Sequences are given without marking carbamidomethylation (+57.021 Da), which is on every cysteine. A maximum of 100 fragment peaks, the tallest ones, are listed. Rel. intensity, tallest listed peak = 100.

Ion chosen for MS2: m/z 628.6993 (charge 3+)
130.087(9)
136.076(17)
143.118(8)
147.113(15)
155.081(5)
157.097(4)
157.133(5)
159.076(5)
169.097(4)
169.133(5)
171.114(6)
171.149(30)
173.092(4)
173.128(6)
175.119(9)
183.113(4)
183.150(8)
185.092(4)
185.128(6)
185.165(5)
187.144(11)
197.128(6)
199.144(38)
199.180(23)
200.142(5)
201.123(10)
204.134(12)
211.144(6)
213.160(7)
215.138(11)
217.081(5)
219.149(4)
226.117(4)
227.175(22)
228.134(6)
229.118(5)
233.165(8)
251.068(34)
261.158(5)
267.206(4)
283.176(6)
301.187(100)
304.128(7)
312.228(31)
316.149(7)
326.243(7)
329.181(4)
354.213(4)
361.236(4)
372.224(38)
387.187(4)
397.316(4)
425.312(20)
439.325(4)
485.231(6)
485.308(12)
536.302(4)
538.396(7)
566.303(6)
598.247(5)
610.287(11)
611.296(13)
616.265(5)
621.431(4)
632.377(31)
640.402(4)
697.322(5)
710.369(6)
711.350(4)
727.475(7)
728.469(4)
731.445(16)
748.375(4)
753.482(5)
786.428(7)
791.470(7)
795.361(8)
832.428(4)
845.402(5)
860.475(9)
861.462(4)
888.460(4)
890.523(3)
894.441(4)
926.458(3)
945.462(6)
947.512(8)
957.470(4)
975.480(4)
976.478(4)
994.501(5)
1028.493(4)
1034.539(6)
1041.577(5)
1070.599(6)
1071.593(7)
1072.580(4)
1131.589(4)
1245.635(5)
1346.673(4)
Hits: {"VVILITGGPSSEVFLAPGK": "99%"}
Monoisotopic mass: 1883.0768 Da
Precursor error: -0.4 ppm
Share of listed intensity explained: 64%
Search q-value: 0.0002
Neutral mass: 1883.076 Da
Order taken from the database: S11-E12
Identified fragments:
- 301.187: y3
- 199.144: b2
- 372.224: y4
- 312.228: b3
- 632.377: y6
- 171.149: a2
- 199.180: int(IL-CO)
- 227.175: int(IL)
- 425.312: b4
- 731.445: y7
- 147.113: y1
- 485.308: y5
- 204.134: y2
- 215.138: int(IT)
- 187.144: int(IT-CO)
- 201.123: int(EV-CO)
- 130.087: y1-NH3
- 233.165: int(FL-CO)
- 947.512: y9
- 326.243: int(VIL)
- 538.396: b5
- 213.160: int(VI)
- 316.149: int(SEV)
- 566.303: y11²⁺
- 197.128: int(IT-H2O)
- 283.176: y3-H2O
- 1034.539: y10
- 185.128: int(LA)
- 217.081: int(SE)
- 1245.635: y13
- 157.133: int(LA-CO)
- 229.118: int(EV)
- 159.076: int(TG)
- 185.165: int(VI-CO)
- 261.158: int(FL)
- 753.482: b8
- 155.081: int(GP)
- 397.316: a4
- 185.092: int(PS)
- 439.325: int(VILI)
- 354.213: y4-H2O
- 157.097: int(PS-CO)
- 226.117: int(APG)
- 329.181: int(ITGG)
- 169.097: int(AP)
- 621.431: b6-H2O

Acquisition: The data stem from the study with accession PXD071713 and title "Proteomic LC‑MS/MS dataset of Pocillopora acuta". The sample material stems from Pocillopora acuta. Recorded for this sample: material: whole larvae (pool of 10); time: planula larva. The digestion used trypsin. MS instrument: Q Exactive HF | fragmentation: HCD.